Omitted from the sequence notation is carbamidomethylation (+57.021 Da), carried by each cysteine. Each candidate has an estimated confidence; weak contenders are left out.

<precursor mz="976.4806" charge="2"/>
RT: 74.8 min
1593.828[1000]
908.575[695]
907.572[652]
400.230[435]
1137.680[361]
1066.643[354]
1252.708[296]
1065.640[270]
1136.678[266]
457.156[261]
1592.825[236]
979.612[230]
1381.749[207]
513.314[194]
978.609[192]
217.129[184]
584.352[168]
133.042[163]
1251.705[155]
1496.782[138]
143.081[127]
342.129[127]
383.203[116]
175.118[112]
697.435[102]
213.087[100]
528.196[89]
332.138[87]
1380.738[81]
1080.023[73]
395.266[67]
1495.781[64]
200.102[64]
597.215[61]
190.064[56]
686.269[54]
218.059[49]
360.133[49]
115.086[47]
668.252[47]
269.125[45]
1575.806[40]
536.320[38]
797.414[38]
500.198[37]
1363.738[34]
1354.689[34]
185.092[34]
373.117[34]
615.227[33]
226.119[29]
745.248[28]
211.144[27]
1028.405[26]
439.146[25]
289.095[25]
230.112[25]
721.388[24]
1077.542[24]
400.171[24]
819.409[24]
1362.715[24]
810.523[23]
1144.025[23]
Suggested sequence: AAGCPDEDASAPLLALPQR [0.99]
Modified residues: only the fixed ones | Molecular formula: C82H134N24O29S | Calculated monoisotopic mass: 1950.9469 Da | Error: -0.1 ppm | From protein: Signal recognition particle subunit SRP68 (TGME49_258070, S8F3W3) | Taxon: Toxoplasma gondii | Neutral mass: 1950.947 Da
Fragment assignments:
1593.828[1000] <?>
908.575[695] <y8 isotope>
907.572[652] <y8>
400.230[435] <y3>
1137.680[361] <y11 isotope>
1066.643[354] <y10 isotope>
1252.708[296] <?>
1065.640[270] <y10>
1136.678[266] <y11>
457.156[261] <PDED internal>
1592.825[236] <y15>
979.612[230] <y9 isotope>
1381.749[207] <?>
513.314[194] <y4>
978.609[192] <y9>
217.129[184] <?>
584.352[168] <y5>
133.042[163] <C(cam) immonium>
1251.705[155] <y12>
1496.782[138] <?>
143.081[127] <b2>
342.129[127] <PDE internal>
383.203[116] <y3-NH3>
175.118[112] <y1>
697.435[102] <y6>
213.087[100] <PD internal>
528.196[89] <PDEDA internal>
332.138[87] <a4>
1380.738[81] <y13>
1080.023[73] <?>
395.266[67] <APLL internal>
1495.781[64] <y14>
200.102[64] <b3>
597.215[61] <?>
190.064[56] <GC-CO internal>
686.269[54] <?>
218.059[49] <GC internal>
360.133[49] <b4>
115.086[47] <a2>
668.252[47] <?>
269.125[45] <?>
1575.806[40] <y15-NH3>
536.320[38] <?>
797.414[38] <?>
500.198[37] <?>
1363.738[34] <?>
1354.689[34] <?>
185.092[34] <PD-CO internal>
373.117[34] <CPD internal>
615.227[33] <PDEDAS internal>
226.119[29] <PQ internal>
745.248[28] <?>
211.144[27] <PL internal>
1028.405[26] <?>
439.146[25] <?>
289.095[25] <AGC internal>
230.112[25] <ASA internal>
721.388[24] <?>
1077.542[24] <?>
400.171[24] <?>
819.409[24] <?>
1362.715[24] <?>
810.523[23] <y7>
1144.025[23] <?>

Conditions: Species of origin: Toxoplasma gondii ME49. The study asks how formin 1 (FRM1) in Toxoplasma gondii is positioned at the parasite apex and regulated during the switch from intracellular replication to motility. Proteins bound to beads, likely co-purifying with FRM1, were identified by mass spectrometry; this revealed a complex with a protein methyltransferase. Experimental condition: strain: ME49; extract: in-gel tryptic digest. Protease: trypsin. Acquired on Orbitrap Eclipse.